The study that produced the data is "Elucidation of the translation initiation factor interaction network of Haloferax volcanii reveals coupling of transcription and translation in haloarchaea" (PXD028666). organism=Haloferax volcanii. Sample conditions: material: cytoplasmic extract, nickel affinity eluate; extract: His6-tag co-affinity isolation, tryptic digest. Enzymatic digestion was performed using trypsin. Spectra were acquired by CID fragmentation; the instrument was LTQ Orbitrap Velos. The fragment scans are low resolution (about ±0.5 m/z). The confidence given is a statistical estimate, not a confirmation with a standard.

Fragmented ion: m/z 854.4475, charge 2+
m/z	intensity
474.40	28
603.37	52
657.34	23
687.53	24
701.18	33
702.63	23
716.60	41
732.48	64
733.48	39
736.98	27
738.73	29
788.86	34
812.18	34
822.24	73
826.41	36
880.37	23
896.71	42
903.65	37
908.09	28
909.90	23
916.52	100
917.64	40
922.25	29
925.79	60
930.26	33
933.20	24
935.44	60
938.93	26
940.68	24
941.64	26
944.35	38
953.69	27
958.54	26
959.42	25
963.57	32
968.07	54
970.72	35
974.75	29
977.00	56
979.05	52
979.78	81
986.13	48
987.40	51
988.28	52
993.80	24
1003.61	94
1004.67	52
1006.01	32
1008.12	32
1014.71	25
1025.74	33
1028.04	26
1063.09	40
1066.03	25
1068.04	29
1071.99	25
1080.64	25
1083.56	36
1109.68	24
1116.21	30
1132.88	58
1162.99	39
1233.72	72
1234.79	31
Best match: LTLFTESALEEVAER
Chance of being right: 99%
Formula: C75H122N18O27
Monoisotopic mass: 1706.8727 Da
Explained intensity: 24%
Backbone bonds with an ion: 6 of 14
Neutral mass: 1706.880 Da
Order taken from the database: L1-F4, T5-E6, A8-L9, V12-R15
Ions assigned: y4 at 474.40, y5 at 603.37, b6-18 at 687.53, y6 at 732.48, y6+i at 733.48, y8 at 916.52, y8+i at 917.64, b9-18 at 958.54, y9 at 1003.61, y9+i at 1004.67, y11 at 1233.72